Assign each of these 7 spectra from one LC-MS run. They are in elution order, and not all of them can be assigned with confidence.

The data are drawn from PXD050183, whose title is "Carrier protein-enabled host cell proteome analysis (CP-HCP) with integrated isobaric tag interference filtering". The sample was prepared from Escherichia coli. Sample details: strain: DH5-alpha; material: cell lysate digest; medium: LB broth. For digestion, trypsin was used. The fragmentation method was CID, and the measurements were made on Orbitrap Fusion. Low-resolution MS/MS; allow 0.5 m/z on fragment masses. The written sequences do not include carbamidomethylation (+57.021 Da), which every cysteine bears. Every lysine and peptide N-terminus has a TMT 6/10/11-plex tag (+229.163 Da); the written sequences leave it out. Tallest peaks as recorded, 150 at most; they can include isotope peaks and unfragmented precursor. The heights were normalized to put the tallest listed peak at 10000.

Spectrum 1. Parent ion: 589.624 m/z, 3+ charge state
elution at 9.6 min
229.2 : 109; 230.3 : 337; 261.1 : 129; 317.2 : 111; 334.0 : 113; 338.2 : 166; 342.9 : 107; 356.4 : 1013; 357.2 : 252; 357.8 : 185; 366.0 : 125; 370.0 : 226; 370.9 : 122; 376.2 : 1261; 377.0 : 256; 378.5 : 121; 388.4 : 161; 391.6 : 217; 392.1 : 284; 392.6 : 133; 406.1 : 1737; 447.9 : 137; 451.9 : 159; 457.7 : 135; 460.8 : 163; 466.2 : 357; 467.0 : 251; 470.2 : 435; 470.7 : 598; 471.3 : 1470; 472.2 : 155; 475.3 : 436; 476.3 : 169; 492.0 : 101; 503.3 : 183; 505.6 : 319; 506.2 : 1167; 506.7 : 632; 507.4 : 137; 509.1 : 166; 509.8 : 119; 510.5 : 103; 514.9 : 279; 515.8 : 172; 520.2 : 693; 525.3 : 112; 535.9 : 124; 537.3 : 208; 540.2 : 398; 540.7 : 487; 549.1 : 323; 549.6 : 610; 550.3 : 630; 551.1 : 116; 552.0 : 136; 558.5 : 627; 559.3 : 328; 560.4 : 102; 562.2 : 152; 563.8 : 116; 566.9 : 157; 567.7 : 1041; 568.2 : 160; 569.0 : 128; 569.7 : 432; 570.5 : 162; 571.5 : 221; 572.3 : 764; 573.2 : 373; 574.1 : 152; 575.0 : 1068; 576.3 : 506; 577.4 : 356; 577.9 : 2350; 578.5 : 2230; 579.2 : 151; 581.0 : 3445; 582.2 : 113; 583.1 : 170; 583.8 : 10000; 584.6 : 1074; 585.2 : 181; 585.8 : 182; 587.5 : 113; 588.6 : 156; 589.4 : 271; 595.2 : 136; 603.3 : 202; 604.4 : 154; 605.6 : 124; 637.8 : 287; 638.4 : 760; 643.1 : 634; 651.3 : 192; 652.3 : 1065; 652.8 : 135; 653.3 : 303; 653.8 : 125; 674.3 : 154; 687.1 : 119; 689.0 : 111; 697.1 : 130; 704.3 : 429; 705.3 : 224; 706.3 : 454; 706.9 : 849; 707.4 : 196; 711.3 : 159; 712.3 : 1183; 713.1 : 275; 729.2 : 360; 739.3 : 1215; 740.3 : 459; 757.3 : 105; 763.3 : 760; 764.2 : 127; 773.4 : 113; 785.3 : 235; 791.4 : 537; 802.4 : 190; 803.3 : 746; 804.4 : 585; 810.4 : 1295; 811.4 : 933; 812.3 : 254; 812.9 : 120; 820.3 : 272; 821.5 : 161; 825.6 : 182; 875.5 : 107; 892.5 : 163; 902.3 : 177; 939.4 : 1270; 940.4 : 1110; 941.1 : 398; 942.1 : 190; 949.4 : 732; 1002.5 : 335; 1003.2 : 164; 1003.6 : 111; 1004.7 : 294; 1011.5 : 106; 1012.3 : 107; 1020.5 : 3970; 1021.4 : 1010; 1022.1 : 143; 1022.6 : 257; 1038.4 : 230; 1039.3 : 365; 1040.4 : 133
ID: no reliable match

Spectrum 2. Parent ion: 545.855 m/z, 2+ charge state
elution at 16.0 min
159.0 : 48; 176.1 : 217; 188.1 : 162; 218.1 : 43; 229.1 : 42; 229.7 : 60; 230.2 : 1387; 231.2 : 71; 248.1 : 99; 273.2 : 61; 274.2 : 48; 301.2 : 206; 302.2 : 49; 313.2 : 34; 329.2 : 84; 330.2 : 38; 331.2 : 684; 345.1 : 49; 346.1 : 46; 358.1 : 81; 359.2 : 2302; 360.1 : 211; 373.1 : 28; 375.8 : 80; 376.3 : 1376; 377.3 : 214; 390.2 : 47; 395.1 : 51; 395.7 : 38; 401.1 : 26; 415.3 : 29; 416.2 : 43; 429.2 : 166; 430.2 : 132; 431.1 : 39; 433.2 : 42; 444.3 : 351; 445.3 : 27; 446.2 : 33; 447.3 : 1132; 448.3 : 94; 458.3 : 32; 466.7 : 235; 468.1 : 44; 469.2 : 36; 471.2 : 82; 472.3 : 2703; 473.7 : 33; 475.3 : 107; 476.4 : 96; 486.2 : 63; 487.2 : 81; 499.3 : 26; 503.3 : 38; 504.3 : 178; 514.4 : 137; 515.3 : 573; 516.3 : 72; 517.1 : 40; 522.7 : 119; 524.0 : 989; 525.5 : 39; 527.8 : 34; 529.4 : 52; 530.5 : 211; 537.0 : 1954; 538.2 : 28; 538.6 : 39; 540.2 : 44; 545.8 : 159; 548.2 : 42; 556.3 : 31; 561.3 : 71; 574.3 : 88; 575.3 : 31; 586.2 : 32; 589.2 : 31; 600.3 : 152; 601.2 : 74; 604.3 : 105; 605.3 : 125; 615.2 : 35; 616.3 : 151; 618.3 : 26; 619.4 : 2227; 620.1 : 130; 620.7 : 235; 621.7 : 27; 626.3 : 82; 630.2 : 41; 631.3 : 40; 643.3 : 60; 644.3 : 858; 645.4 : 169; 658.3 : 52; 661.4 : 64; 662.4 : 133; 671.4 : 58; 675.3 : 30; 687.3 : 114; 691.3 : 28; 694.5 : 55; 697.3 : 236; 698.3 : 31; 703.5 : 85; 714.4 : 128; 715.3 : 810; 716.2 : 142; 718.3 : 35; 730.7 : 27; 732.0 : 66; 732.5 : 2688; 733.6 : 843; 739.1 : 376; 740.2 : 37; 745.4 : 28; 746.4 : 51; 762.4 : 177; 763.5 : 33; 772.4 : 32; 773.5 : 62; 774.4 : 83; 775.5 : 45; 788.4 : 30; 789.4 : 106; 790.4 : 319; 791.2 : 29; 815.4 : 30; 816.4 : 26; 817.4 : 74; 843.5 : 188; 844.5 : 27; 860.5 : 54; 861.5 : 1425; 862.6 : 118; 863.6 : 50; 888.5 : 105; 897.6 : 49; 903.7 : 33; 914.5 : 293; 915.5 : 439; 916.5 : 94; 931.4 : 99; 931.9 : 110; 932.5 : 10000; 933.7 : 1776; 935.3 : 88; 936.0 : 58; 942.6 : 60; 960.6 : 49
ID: unassigned

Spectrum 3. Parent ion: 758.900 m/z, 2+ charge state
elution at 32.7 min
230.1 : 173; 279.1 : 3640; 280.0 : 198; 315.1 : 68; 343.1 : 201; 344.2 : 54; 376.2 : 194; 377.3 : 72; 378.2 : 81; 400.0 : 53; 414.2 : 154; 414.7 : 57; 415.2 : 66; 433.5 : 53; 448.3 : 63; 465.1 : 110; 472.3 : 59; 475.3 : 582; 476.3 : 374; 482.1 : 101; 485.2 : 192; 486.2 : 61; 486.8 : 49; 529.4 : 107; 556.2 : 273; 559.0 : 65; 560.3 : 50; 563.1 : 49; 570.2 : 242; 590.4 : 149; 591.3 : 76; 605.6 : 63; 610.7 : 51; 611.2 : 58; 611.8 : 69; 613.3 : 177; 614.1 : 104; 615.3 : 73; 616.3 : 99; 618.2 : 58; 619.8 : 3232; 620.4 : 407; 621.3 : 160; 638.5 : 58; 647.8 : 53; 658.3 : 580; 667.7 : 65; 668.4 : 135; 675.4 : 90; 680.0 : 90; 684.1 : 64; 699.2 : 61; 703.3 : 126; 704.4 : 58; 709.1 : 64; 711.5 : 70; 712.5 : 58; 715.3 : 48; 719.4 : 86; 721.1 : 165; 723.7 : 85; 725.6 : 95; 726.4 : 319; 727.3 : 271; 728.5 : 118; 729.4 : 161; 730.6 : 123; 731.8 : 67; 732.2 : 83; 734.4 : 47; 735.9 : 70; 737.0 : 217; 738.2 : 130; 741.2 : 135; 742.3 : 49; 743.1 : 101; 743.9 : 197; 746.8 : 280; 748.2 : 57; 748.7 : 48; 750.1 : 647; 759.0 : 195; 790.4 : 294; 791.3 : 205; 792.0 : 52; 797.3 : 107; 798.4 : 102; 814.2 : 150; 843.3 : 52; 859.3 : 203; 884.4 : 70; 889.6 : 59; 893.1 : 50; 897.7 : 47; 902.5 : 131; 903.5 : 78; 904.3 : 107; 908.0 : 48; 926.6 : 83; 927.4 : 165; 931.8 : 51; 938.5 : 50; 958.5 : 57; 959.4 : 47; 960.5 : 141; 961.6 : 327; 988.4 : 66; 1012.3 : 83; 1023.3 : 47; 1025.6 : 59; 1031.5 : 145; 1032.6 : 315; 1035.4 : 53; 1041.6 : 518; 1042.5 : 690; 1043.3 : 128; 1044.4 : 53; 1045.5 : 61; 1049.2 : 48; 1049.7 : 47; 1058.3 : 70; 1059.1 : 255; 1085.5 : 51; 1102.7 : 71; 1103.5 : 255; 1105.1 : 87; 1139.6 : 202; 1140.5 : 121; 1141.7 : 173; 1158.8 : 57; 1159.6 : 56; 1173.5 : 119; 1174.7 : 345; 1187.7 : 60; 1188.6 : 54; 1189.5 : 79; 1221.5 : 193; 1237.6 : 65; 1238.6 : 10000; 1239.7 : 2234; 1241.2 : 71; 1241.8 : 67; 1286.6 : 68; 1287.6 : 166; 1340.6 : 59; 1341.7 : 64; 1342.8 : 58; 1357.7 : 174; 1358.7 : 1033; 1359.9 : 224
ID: unidentified

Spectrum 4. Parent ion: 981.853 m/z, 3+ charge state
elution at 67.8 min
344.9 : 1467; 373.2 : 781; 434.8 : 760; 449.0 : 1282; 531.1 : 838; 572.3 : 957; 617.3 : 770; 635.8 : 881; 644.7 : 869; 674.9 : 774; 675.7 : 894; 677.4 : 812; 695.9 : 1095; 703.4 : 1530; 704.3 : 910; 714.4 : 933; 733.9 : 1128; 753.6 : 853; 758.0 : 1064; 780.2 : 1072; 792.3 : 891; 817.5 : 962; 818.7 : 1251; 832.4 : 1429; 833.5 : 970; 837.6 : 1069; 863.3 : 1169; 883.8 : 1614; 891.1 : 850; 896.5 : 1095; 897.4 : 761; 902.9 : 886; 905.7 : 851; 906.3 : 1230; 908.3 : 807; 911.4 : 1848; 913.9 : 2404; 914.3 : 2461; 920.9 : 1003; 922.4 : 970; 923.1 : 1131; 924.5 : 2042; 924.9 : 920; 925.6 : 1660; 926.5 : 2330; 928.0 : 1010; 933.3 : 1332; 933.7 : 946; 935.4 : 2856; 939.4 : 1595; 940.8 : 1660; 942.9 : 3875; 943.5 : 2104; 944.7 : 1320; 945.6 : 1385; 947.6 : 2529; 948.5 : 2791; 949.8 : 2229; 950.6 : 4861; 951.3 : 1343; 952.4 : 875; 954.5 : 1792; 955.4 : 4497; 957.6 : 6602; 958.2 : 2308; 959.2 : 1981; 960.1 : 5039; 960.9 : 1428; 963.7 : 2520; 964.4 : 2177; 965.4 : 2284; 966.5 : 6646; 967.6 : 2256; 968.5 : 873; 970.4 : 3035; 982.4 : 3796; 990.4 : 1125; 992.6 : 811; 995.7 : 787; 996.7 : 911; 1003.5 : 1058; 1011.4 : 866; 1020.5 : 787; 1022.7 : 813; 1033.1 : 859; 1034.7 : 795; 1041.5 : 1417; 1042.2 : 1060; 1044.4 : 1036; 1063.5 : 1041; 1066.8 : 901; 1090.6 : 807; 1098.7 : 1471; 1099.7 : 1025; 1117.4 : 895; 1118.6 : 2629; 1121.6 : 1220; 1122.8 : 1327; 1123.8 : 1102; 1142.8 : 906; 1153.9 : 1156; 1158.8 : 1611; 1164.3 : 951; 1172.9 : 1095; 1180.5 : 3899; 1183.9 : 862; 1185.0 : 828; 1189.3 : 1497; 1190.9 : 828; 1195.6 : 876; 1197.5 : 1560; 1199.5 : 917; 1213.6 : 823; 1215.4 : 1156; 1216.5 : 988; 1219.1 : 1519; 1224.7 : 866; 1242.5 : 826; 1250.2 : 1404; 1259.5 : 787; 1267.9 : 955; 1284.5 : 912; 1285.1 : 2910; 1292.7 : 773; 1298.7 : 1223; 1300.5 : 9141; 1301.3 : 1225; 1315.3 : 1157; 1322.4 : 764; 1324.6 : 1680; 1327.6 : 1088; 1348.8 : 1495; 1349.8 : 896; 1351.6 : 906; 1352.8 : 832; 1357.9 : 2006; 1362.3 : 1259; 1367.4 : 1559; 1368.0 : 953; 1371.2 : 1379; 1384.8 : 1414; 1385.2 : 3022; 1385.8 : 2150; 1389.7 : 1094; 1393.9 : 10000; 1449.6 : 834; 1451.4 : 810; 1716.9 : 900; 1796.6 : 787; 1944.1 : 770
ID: not identified

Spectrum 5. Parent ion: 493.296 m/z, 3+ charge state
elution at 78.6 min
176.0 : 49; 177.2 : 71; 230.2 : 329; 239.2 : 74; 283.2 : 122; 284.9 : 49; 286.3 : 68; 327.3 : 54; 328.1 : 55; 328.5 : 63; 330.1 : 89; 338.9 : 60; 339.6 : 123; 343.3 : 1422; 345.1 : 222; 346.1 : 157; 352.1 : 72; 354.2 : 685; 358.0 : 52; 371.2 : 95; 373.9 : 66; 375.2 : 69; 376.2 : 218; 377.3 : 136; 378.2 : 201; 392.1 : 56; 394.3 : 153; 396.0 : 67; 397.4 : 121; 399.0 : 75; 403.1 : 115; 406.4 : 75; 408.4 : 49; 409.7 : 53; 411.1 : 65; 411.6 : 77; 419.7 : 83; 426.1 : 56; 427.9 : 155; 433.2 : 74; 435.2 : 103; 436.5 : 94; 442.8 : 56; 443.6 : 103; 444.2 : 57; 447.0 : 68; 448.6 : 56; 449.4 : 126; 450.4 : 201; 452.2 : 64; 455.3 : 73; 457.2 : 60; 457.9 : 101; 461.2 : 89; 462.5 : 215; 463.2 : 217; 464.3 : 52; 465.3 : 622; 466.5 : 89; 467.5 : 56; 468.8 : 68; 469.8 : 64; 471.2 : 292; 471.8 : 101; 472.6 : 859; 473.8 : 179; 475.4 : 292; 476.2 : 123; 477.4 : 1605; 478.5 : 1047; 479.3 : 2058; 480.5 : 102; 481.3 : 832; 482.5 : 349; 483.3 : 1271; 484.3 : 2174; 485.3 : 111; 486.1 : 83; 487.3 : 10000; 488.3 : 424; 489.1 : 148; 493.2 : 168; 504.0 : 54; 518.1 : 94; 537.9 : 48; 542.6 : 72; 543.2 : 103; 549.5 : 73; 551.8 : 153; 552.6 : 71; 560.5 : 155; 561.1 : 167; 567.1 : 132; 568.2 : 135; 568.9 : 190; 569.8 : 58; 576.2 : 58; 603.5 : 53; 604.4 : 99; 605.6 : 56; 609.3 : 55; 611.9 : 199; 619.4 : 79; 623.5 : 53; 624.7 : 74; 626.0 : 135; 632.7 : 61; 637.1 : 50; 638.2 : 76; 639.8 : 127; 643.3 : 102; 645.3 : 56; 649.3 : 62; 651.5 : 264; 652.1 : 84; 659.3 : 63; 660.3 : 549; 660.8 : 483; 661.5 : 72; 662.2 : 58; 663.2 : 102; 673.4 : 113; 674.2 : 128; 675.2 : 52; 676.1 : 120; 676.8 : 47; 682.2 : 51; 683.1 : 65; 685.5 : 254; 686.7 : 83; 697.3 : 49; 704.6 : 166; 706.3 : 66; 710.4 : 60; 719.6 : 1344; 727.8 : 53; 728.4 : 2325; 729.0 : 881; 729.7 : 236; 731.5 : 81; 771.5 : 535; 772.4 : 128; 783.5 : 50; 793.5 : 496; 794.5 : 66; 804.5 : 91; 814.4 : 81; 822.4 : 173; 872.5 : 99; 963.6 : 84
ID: unassigned

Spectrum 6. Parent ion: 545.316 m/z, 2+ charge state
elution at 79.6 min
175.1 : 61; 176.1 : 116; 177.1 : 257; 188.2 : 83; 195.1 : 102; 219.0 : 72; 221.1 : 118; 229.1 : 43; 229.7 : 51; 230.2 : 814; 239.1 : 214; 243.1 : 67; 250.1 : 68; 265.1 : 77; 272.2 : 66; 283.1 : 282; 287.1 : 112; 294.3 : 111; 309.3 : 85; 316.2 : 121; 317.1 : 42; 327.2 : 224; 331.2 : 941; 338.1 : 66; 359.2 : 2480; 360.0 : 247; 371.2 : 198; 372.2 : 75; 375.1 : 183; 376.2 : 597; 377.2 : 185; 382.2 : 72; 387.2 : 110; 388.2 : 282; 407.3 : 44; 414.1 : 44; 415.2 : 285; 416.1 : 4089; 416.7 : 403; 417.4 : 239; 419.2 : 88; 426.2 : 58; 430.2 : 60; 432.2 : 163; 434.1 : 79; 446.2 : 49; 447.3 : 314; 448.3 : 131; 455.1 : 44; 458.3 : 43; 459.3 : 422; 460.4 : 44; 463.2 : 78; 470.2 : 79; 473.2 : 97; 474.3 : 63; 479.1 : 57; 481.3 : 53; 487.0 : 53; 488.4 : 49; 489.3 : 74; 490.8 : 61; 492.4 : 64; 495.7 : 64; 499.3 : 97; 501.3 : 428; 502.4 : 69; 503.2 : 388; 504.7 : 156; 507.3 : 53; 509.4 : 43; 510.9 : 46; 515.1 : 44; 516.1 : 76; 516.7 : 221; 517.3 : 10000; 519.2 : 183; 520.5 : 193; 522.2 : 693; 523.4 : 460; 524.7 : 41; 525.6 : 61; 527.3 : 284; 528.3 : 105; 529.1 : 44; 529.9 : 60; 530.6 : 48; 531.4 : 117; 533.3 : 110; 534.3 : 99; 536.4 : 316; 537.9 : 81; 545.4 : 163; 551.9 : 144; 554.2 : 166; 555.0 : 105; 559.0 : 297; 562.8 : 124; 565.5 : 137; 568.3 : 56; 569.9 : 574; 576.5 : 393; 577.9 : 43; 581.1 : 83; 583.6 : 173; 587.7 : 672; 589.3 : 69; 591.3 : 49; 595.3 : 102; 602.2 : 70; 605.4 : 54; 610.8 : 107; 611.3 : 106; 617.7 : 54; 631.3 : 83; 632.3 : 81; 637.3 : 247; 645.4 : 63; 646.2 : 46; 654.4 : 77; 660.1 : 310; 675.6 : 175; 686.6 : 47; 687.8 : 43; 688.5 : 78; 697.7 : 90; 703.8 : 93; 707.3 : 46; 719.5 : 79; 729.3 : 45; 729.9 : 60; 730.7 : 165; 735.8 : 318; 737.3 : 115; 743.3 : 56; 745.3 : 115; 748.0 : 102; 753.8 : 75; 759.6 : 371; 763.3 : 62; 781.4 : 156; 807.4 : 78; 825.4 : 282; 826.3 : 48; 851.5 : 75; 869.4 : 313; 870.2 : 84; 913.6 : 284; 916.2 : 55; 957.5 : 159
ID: unidentified

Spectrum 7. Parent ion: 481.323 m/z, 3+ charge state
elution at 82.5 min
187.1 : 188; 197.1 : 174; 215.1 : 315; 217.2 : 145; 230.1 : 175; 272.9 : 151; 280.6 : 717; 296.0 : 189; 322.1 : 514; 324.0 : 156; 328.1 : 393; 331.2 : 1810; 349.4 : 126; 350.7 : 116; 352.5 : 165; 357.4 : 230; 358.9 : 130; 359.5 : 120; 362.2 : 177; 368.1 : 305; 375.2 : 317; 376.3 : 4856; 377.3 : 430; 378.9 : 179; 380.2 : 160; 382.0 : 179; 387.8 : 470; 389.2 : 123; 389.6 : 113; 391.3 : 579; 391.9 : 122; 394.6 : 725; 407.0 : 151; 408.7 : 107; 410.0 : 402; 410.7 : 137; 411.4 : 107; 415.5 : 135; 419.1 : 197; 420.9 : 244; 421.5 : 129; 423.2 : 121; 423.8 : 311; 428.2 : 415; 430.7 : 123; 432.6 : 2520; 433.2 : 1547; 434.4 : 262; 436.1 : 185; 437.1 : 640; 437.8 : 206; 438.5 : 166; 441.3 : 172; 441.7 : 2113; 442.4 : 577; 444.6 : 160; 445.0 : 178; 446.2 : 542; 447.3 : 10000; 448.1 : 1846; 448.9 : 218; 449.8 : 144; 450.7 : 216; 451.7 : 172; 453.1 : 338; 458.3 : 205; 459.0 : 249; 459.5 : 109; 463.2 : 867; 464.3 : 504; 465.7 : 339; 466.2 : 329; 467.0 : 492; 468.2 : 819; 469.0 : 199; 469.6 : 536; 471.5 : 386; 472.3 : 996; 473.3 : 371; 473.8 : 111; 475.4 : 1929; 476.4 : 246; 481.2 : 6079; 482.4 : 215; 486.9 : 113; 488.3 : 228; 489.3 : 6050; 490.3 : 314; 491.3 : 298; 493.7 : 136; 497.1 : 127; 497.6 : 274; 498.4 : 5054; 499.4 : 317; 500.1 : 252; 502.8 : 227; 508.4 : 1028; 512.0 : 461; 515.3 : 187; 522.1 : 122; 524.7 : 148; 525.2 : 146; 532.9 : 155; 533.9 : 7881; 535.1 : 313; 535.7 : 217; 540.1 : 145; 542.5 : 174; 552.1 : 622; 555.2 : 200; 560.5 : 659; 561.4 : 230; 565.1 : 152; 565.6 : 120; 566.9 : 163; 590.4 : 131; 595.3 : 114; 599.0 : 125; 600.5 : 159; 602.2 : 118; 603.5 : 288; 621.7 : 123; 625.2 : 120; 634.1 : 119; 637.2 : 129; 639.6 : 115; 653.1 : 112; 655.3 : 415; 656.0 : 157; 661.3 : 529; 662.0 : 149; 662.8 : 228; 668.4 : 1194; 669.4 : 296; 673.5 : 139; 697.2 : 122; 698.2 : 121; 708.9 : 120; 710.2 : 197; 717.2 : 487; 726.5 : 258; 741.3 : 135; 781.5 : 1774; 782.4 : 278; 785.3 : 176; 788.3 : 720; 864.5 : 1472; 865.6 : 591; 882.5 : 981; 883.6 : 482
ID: no confident match